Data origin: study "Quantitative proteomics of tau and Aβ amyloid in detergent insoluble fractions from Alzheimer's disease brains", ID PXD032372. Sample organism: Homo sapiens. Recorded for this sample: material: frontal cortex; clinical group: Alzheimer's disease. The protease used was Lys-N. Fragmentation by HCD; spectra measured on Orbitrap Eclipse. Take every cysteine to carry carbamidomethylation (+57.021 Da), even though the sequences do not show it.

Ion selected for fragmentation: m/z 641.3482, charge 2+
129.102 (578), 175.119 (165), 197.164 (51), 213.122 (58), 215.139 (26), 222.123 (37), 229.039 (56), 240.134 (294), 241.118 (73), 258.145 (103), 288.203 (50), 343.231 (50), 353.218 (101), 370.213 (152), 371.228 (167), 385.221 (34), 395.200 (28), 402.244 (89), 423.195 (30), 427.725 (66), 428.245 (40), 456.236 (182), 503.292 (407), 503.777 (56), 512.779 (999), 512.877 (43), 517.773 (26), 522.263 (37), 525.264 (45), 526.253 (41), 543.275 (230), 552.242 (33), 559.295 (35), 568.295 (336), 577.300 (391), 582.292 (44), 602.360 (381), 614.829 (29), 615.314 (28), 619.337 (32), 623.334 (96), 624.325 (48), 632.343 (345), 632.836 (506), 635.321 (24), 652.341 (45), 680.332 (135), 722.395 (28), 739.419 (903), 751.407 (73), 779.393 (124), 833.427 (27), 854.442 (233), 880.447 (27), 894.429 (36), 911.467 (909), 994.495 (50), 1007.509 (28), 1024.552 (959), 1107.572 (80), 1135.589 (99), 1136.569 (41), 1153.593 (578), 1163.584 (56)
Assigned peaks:
ion	m/z
y1 +R	175.12
y2 +L	288.20
y3 +N	402.24
y4 +T	503.29
y5 +V	602.36
y6 +H	739.42
y6++	370.21
y7 +D	854.44
y7++	427.73
y8 +G	911.47
y8++	456.24
y9 +L	1024.55
y9++	512.78
y10 +E	1153.59
y10++	577.30
b2 +KE	258.15
b3 +L	371.23
b4 +G	428.25
b5 +D	543.28
b6 +H	680.33
b7 +V	779.39
b8 +T	880.45
b9 +N	994.50
b10 +L	1107.57
y3-NH3	385.22
y6-NH3	722.40
y8-NH3	894.43
y9-H2O++	503.78
y10-H2O	1135.59
y10-NH3	1136.57
y10-H2O++	568.30
b2-H2O	240.13
b2-NH3	241.12
b3-H2O	353.22
b5-H2O	525.26
b5-NH3	526.25
a3	343.23
a6	652.34
a7	751.41
parent-H2O++	632.34
parent-NH3++	632.84
internal LGDH	423.20
Best match: KELGDHVTNLR [99%]
Chemical formula: C54H92N18O18 | Precursor error: -1.4 ppm | Intensity explained: 87% | Backbone bonds with an ion: 10 of 10 | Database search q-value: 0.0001 | Organism: Homo sapiens | Observed mass: 1280.682 Da